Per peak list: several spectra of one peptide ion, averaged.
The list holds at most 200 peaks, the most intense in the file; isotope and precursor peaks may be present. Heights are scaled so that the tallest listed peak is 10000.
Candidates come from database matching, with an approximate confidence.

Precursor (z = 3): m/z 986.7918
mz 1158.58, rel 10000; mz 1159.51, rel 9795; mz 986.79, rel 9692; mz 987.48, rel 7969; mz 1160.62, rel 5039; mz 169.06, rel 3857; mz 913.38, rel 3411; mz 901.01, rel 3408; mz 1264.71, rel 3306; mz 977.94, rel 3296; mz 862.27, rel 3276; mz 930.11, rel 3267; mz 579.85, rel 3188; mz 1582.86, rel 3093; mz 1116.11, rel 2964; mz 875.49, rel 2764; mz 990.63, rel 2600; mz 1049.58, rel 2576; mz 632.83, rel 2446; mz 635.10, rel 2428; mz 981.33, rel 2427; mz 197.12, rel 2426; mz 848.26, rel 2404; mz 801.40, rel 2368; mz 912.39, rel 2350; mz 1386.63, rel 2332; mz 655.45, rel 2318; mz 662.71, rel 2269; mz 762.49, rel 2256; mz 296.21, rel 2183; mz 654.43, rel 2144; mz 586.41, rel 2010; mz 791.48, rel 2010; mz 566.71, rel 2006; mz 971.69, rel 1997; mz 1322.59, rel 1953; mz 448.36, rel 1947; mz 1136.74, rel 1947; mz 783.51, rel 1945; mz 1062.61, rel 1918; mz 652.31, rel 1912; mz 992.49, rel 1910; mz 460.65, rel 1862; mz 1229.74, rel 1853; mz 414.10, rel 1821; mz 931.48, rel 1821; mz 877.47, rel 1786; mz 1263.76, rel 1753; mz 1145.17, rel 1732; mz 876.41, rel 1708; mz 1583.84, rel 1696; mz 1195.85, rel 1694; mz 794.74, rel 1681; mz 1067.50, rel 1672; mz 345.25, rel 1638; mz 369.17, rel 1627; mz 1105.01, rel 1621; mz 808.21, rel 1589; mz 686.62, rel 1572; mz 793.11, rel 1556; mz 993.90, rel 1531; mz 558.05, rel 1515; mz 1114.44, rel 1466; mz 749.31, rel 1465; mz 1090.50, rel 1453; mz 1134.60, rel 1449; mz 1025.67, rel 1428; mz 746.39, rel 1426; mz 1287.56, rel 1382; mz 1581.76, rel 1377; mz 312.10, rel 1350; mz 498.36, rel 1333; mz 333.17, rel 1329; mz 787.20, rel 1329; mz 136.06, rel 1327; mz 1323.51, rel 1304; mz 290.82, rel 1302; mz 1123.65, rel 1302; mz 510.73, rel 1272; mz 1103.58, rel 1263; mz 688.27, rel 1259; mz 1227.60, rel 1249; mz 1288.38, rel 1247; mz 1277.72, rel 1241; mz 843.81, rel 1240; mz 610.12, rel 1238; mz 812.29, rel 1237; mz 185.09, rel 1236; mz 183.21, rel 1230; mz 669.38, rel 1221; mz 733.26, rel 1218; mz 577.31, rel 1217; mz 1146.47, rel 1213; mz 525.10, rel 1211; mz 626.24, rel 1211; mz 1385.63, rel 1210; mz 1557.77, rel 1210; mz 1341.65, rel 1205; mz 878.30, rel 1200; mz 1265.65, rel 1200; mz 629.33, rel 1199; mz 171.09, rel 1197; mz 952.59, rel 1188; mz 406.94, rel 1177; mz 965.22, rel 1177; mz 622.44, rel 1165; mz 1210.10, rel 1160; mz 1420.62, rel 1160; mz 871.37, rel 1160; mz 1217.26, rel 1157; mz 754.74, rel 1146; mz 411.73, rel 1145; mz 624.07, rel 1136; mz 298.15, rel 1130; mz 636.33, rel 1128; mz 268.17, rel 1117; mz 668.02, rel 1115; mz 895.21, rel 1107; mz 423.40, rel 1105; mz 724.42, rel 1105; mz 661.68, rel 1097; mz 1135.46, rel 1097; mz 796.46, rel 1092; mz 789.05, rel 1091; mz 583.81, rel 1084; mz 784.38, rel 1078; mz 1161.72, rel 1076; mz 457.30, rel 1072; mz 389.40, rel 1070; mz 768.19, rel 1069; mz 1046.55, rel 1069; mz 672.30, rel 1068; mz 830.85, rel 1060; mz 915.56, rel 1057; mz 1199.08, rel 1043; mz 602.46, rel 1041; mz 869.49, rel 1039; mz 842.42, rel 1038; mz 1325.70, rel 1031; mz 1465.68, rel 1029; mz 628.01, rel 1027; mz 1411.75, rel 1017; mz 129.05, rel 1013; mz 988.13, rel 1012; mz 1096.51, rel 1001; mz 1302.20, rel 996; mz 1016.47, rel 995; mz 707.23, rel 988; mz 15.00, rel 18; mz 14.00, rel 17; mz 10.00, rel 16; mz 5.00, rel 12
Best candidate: EEMN(deam)NAGAIEVSMPVVQPADLWQESGR - 45%; or EEMNN(deam)AGAIEVSMPVVQPADLWQESGR - 40%
These differ only in where the modification sits.
Matched peaks for the leading candidate:
mz,ion
1158.58,y10
913.38,b9-H2O
579.85,y10++
875.49,y7
990.63,y8
762.49,y6
791.48,y14++
448.36,y4
931.48,b9
876.41,y7 M+1
1581.76,y14
1227.60,y23++
1385.63,y12
672.30,b6-H2O

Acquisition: Species sampled: Escherichia coli. Fragmented using HCD. Fragment tolerance: 0.5 m/z.